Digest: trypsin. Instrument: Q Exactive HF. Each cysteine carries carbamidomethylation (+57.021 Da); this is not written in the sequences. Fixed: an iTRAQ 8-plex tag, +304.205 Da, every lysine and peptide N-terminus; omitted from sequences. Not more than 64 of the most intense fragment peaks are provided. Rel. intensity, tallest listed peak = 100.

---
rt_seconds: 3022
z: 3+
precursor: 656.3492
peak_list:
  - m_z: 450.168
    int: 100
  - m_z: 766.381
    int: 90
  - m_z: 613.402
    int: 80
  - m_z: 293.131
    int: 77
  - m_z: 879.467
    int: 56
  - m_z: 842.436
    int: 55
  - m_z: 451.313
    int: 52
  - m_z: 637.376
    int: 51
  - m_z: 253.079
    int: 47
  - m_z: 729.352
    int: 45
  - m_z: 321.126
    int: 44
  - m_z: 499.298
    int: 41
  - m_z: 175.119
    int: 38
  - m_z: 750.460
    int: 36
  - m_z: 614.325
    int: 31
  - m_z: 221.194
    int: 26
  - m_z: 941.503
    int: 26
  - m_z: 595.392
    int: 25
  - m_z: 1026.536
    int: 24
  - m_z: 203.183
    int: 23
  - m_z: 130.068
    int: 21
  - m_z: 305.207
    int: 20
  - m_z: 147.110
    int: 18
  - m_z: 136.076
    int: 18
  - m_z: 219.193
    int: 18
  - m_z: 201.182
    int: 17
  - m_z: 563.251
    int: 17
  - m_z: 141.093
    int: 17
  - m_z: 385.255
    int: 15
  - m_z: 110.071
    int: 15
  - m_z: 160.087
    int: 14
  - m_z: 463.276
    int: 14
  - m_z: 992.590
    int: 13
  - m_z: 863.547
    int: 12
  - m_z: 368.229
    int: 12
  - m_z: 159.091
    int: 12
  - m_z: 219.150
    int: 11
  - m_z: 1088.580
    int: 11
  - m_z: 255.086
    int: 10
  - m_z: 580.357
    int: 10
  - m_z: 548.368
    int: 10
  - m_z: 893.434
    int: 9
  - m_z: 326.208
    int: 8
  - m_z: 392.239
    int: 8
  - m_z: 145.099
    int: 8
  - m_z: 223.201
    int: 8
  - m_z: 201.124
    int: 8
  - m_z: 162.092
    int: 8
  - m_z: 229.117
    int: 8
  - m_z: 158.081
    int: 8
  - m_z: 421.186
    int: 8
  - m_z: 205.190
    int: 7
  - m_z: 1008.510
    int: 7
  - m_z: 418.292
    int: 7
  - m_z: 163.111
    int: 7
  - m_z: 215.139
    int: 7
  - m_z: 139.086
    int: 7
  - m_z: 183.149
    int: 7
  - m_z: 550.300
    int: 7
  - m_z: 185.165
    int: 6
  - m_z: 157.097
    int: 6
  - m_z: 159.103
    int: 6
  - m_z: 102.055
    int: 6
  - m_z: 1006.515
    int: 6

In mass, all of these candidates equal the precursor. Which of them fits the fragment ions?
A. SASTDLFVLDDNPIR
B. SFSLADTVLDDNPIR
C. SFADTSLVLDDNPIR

The answer is A. Matched b and y ion counts: 13 for A, 9 for B and 9 for C.

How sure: secure, 99%
What each peak is: 175.12 y1, 385.26 y3, 499.30 y4, 614.33 y5, 729.35 y6, 842.44 y7, 941.50 y8, 1088.58 y9, 392.24 b1, 463.28 b2, 766.38 b5, 879.47 b6, 1026.54 b7, 368.23 y3-NH3